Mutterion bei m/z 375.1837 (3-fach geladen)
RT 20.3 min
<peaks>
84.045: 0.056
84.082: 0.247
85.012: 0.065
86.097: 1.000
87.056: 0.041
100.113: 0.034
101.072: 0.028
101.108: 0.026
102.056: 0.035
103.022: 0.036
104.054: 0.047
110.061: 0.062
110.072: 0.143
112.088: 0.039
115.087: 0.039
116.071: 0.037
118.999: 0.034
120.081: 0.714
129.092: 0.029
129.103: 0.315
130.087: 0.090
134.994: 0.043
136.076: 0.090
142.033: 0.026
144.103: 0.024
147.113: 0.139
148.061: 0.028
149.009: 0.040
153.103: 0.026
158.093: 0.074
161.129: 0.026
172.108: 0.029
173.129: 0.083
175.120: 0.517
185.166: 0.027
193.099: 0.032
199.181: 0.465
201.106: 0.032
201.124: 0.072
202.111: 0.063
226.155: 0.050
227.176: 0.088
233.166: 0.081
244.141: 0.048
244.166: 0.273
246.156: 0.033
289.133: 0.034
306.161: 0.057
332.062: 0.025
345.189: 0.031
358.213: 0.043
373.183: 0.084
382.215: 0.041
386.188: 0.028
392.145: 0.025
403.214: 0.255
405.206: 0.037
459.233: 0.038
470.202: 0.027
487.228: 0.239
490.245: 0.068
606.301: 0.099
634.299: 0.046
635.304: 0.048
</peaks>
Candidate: RSENFSPMR (confidence 99%)
Calculated monoisotopic mass: 1122.5240 Da | Precursor mass error: +4.7 ppm | Matched intensity: 39% | Bond coverage: 7 of 8 | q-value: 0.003 | Neutral mass: 1122.529 Da
Peak assignments: imm. E-H2O = 84.045 | imm. N = 87.056 | imm. E = 102.056 | imm. M = 104.054 | imm. R-NH3 = 112.088 | imm. F = 120.081 | y1-NH3 = 158.093 | y1 = 175.120 | y3++ = 202.111 | b2 = 244.141 | y2-NH3 = 289.133 | y2 = 306.161 | a3 = 345.189 | b3 = 373.183 | y3-NH3 = 386.188 | y3 = 403.214 | a4 = 459.233 | b4-NH3 = 470.202 | b4 = 487.228 | y4 = 490.245 | a5 = 606.301 | b5 = 634.299

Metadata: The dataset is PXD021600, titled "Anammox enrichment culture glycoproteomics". Species listed for the study: Candidatus Kuenenia stuttgartensis and Candidatus Brocadia sapporoensis. The study characterises the surface-layer protein glycosylation of anammox bacteria, mainly Ca. Kuenenia stuttgartiensis, using a new untargeted glycoproteomics approach that bins glycan masses from high-resolution shotgun proteomics data. Enrichment culture biomass and a gel-isolated putative surface-layer protein of Ca. Brocadia sapporoensis were analysed. Sample details: material: enrichment culture biomass. The digesting enzyme was trypsin. Spectra were acquired by HCD fragmentation; the instrument was Q Exactive.